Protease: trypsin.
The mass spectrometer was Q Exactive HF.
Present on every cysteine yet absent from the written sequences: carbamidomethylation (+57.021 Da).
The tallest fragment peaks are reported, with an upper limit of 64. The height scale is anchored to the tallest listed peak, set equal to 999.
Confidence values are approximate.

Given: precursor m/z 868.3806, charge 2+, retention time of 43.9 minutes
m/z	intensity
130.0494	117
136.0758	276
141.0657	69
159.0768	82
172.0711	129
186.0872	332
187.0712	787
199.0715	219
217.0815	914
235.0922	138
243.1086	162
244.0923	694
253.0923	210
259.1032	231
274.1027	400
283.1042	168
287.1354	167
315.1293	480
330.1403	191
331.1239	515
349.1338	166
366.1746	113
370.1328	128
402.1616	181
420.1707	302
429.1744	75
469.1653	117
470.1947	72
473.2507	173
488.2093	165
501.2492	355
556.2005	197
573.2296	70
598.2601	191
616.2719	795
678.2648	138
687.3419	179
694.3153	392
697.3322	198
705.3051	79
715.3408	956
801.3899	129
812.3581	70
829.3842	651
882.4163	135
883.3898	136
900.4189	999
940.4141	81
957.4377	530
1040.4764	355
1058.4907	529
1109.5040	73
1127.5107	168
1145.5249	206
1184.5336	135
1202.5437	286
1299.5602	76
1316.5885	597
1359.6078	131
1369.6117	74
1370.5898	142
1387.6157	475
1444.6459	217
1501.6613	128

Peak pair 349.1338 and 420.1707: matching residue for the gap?
Gap 71.0369: alanine (A), residue mass 71.0371.

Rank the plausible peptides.
YSLHDVNAGTSGNAGGES
Assignment confidence: very high, 99%

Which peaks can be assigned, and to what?
136.0758: immonium Y
141.0657: internal-GT-H2O
159.0768: internal-GT
172.0711: internal-GN
186.0872: internal-NA
187.0712: internal-GE
217.0815: y2-H2O+
235.0922: y2+
243.1086: internal-NAG
244.0923: internal-GGE
253.0923: internal-HD
259.1032: internal-SGN
274.1027: y3-H2O+
315.1293: internal-AGGE
330.1403: internal-SGNA
331.1239: y4-H2O+
349.1338: y4+
366.1746: internal-LHD
402.1616: y5-H2O+
420.1707: y5+
473.2507: a4+
501.2492: b4+
573.2296: y7-H2O+
598.2601: b5-H2O+
616.2719: b5+
678.2648: y8+
687.3419: a6+
694.3153: b14++
697.3322: b6-H2O+
715.3408: b6+
801.3899: a7+
812.3581: b7-NH3+
829.3842: b7+
882.4163: b8-H2O+
883.3898: b8-NH3+
900.4189: b8+
940.4141: b9-NH3+
957.4377: b9+
1040.4764: b10-H2O+
1058.4907: b10+
1127.5107: b11-H2O+
1145.5249: b11+
1184.5336: b12-H2O+
1202.5437: b12+
1299.5602: b13-NH3+
1316.5885: b13+
1369.6117: b14-H2O+
1370.5898: b14-NH3+
1387.6157: b14+
1444.6459: b15+
1501.6613: b16+